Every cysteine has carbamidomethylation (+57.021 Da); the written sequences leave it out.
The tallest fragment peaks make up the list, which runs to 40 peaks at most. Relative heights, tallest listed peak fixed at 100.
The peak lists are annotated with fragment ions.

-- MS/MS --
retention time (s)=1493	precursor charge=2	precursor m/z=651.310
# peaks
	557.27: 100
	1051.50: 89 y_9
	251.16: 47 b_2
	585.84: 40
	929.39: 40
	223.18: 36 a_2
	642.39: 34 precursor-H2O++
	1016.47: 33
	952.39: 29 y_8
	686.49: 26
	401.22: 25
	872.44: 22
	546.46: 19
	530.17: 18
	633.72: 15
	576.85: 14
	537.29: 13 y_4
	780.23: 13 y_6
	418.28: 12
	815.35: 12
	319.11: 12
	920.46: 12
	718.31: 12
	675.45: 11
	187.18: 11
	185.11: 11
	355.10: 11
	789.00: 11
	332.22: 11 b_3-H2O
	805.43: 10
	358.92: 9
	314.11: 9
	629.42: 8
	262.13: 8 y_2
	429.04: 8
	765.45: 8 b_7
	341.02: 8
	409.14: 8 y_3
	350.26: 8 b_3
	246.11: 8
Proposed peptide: HLVGDQDQFDK 0.99
PTMs: none | Bonds covered: 6 of 10 | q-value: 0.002 | Protein match: Aminopeptidase B (Rnpep, Q8VCT3) | Protein positions: 426-436 | Neutral mass: 1300.605 Da | Order not shown by the fragments: H1-L2, G4-D5, Q6-D7, D10-K11

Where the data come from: The sample was prepared from Mus musculus. The digestion used trypsin. Peptides were fragmented with HCD and the spectra were recorded on Orbitrap Eclipse. Fragment tolerance: 0.5 m/z.